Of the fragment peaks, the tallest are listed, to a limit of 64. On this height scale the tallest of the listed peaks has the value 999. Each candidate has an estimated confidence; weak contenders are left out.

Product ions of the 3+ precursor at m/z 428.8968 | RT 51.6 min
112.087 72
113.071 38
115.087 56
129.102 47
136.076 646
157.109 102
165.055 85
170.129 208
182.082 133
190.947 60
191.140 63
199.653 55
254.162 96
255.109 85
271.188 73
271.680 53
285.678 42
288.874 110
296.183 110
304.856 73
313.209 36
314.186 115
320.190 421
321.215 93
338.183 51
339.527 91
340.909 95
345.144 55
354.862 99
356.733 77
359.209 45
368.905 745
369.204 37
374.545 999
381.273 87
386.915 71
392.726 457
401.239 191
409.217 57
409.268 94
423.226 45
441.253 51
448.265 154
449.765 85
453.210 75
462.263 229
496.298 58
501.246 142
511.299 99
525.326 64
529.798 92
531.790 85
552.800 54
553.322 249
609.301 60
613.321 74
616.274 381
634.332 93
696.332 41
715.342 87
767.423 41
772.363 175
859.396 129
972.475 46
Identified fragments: 182.082 y1+ +Y; 345.144 y2+ +Y; 501.246 y3+ +R; 616.274 y4+ +D; 715.342 y5+ +V; 772.363 y6+ +G; 859.396 y7+ +S; 972.475 y8+ +I; 313.209 b2+ +RR; 157.109 b2++; 285.678 b5++ +ISG; 392.726 b7++ +VD; 296.183 b2-NH3+; 409.268 b3-NH3+; 496.298 b4-NH3+; 553.322 b5-NH3+; 767.423 b7-NH3+; 462.263 b8-NH3++; 423.226 prec-NH3+++; 112.087 immonium R-NH3; 136.076 immonium Y
Proposed peptide: RRISGVDRYY
Match probability: 99%
Lower-ranked matches: nothing close
Calculated mass: 1283.6735 Da
Mass error: -3.8 ppm
Matched intensity: 38%
Bond coverage: 8 of 9
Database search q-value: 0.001
Organism: Homo sapiens
Measured neutral mass: 1283.669 Da

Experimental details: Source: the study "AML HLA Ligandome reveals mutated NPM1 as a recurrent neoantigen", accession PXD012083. Source species: Homo sapiens. Sample conditions: material: peripheral blood mononuclear cells; clinical group: acute myeloid leukemia; extract: HLA-bound peptides (immunoprecipitation). Which protease was used? None; the peptides were measured undigested. The fragmentation method was HCD.